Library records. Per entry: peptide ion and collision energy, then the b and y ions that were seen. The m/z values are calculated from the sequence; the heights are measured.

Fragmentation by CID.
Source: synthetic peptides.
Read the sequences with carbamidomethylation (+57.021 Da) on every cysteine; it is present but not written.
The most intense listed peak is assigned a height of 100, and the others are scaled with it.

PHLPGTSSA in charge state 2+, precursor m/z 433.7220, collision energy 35
(177.087 14%) = y2
(235.119 69%) = b2
(251.642 1%) = b5^2+
(264.119 10%) = y3
(302.166 6%) = b6^2+
(345.682 5%) = b7^2+
(348.203 51%) = b3
(365.167 3%) = y4
(389.198 29%) = b8^2+
(422.188 16%) = y5
(445.256 2%) = b4
(502.277 5%) = b5
(519.241 100%) = y6
(603.325 26%) = b6
(632.325 4%) = y7
(690.357 19%) = b7
(777.389 8%) = b8

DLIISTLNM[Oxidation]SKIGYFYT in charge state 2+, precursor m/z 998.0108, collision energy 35
(283.129 4%) = y2
(342.202 9%) = b3
(430.197 11%) = y3
(455.286 9%) = b4
(542.318 4%) = b5
(563.268 2%) = y9^2+
(593.261 4%) = y4
(616.831 5%) = b11^2+
(643.366 3%) = b6
(650.282 10%) = y5
(673.373 3%) = b12^2+
(676.831 2%) = y11^2+
(701.884 22%) = b13^2+
(727.355 8%) = y12^2+
(756.450 7%) = b7
(763.366 40%) = y6
(770.871 2%) = y13^2+
(783.416 55%) = b14^2+
(827.413 11%) = y14^2+
(856.950 100%) = b15^2+
(870.493 3%) = b8
(883.955 1%) = y15^2+
(891.461 27%) = y7
(938.482 91%) = b16^2+
(940.497 6%) = y16^2+
(978.493 16%) = y8
(1017.529 13%) = b9
(1104.561 10%) = b10
(1125.529 6%) = y9
(1232.656 49%) = b11
(1239.571 22%) = y10
(1345.740 57%) = b12
(1352.656 5%) = y11
(1402.761 17%) = b13
(1453.703 5%) = y12
(1540.735 10%) = y13
(1565.824 51%) = b14
(1653.819 1%) = y14
(1712.893 13%) = b15

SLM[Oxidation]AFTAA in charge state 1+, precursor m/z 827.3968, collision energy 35
(348.159 1%) = b3
(419.196 5%) = b4
(480.245 3%) = y5
(566.264 35%) = b5
(627.281 8%) = y6
(667.312 47%) = b6
(738.349 100%) = b7

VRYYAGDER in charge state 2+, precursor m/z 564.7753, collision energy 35
(175.119 6%) = y1
(304.162 66%) = y2
(547.247 6%) = y5
(710.310 2%) = y6
(825.389 100%) = b7
(873.374 5%) = y7
(954.432 5%) = b8

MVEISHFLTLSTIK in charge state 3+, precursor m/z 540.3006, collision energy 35
(231.116 6%) = b2
(360.159 2%) = b3
(448.277 1%) = y4
(473.243 1%) = b4
(479.247 1%) = b8^2+
(530.313 3%) = y9^2+
(561.361 1%) = y5
(573.830 6%) = y10^2+
(630.372 10%) = y11^2+
(662.408 5%) = y6
(694.893 100%) = y12^2+
(697.334 3%) = b6
(744.427 31%) = y13^2+
(775.492 1%) = y7

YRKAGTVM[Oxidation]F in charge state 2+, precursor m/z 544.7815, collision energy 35
(166.086 1%) = y1
(313.122 6%) = y2
(320.172 2%) = b2
(388.724 3%) = b7^2+
(412.190 1%) = y3
(448.267 5%) = b3
(462.242 8%) = b8^2+
(463.250 2%) = y8^2+
(513.238 100%) = y4
(519.304 2%) = b4
(677.373 2%) = b6
(769.391 2%) = y7
(776.441 12%) = b7

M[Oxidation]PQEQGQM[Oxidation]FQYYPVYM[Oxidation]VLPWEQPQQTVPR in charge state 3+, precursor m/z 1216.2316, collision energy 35
(371.240 2%) = y3
(413.233 1%) = y7^2+
(472.288 2%) = y4
(541.783 4%) = y9^2+
(600.346 1%) = y5
(630.255 1%) = b5
(683.349 29%) = y11^2+
(728.405 2%) = y6
(739.891 6%) = y12^2+
(815.335 2%) = b7
(825.458 36%) = y7
(862.943 3%) = y14^2+
(944.475 11%) = y15^2+
(953.516 17%) = y8
(962.371 4%) = b8
(994.009 3%) = y16^2+
(1042.535 27%) = y17^2+
(1082.559 9%) = y9
(1109.439 9%) = b9
(1124.067 12%) = y18^2+
(1205.599 1%) = y19^2+
(1237.498 5%) = b10
(1268.638 4%) = y10
(1269.628 3%) = y20^2+
(1365.691 100%) = y11
(1400.561 21%) = b11
(1416.680 2%) = y22^2+
(1478.775 14%) = y12
(1480.709 5%) = y23^2+
(1509.220 2%) = y24^2+
(1563.624 49%) = b12
(1577.844 1%) = y13
(1724.879 2%) = y14
(1759.745 13%) = b14
(1922.809 3%) = b15

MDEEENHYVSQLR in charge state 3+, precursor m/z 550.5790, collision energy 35
(247.075 7%) = b2
(376.117 2%) = b3
(443.156 2%) = b7^2+
(451.746 1%) = y7^2+
(503.294 9%) = y4
(505.160 2%) = b4
(508.767 7%) = y8^2+
(524.687 3%) = b8^2+
(573.289 8%) = y9^2+
(574.222 3%) = b9^2+
(602.362 6%) = y5
(637.810 8%) = y10^2+
(702.331 57%) = y11^2+
(759.845 100%) = y12^2+
(765.425 4%) = y6

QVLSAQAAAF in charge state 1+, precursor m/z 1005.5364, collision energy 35
(499.287 5%) = b5
(507.256 5%) = y5
(578.293 2%) = y6
(627.346 9%) = b6
(665.325 6%) = y7
(698.383 17%) = b7
(769.420 37%) = b8
(778.409 9%) = y8
(840.457 100%) = b9
(877.478 1%) = y9

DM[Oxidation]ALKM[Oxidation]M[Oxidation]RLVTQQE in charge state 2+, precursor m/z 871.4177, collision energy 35
(334.107 8%) = b3
(505.225 17%) = y4
(704.868 8%) = y11^2+
(733.862 33%) = b12^2+
(740.387 17%) = y12^2+
(797.891 75%) = b13^2+
(813.904 100%) = y13^2+
(1020.514 8%) = y8
(1167.550 17%) = y9
(1237.610 33%) = b10
(1295.645 17%) = y10

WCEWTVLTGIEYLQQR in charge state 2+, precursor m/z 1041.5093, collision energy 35
(303.178 2%) = y2
(347.117 3%) = b2
(431.236 11%) = y3
(476.160 10%) = b3
(544.320 13%) = y4
(554.293 1%) = y9^2+
(662.239 7%) = b4
(707.383 33%) = y5
(710.893 2%) = y12^2+
(763.287 3%) = b5
(836.426 60%) = y6
(862.355 18%) = b6
(868.454 4%) = y14^2+
(948.470 2%) = y15^2+
(949.510 19%) = y7
(975.439 16%) = b7
(1006.532 100%) = y8
(1076.487 10%) = b8
(1107.579 76%) = y9
(1133.508 5%) = b9
(1220.663 98%) = y10
(1246.593 17%) = b10
(1319.732 29%) = y11
(1375.635 14%) = b11
(1420.779 26%) = y12
(1538.698 8%) = b12
(1606.859 11%) = y13
(1651.782 11%) = b13
(1735.901 8%) = y14
(1779.841 6%) = b14
(1907.900 3%) = b15